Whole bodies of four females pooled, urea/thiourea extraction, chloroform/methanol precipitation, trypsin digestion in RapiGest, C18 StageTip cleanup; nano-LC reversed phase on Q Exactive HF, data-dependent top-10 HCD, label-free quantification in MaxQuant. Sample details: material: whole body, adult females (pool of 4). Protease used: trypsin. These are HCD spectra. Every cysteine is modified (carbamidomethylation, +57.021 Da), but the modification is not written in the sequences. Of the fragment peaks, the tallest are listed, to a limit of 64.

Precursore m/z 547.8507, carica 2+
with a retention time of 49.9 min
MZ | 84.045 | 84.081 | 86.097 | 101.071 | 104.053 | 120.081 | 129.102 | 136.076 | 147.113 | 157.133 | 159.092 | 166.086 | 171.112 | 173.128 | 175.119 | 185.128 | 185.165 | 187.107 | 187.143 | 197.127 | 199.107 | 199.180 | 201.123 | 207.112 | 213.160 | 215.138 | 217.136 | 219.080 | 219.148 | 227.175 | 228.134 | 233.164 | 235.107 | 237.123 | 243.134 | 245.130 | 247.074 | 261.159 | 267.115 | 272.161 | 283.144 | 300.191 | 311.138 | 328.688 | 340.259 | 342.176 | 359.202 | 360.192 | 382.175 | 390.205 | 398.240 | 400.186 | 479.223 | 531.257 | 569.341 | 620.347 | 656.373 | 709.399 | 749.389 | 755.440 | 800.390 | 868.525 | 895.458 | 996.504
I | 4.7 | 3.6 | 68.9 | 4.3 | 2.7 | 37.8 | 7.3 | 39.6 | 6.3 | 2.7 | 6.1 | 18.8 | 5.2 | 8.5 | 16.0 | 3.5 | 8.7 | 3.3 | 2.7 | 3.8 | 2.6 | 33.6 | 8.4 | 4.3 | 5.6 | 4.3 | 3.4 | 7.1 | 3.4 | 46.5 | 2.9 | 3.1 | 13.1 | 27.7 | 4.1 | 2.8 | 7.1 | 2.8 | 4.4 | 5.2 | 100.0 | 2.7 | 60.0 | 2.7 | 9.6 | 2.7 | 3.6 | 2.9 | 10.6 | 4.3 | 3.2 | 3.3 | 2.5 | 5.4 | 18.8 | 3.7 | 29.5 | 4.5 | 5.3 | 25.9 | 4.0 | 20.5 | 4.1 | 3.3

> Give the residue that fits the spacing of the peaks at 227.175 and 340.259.
A gap of 113.084 fits leucine or isoleucine (L/I), residue mass 113.084.

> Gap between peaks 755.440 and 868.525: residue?
For a gap of 113.085, the match is leucine or isoleucine (L/I), with residue mass 113.084.

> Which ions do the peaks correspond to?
{"y1": 175.119, "y3": 359.202, "y5": 569.341, "y6": 656.373, "y6^2": 328.688, "y7": 755.440, "y8": 868.525, "b2": 227.175, "b3": 340.259, "y3-17": 342.176, "a2": 199.180, "int. IVS": 300.191, "imm. L/I": 86.097}

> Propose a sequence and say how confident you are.
ILIVSPLPSR
Estimated probability: 0.99

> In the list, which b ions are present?
b2 and b3.

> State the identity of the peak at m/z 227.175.
Ion: b2. m/z: 227.175. Corresponds to the first 2 residues (IL), charge 1+.

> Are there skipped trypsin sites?
Zero.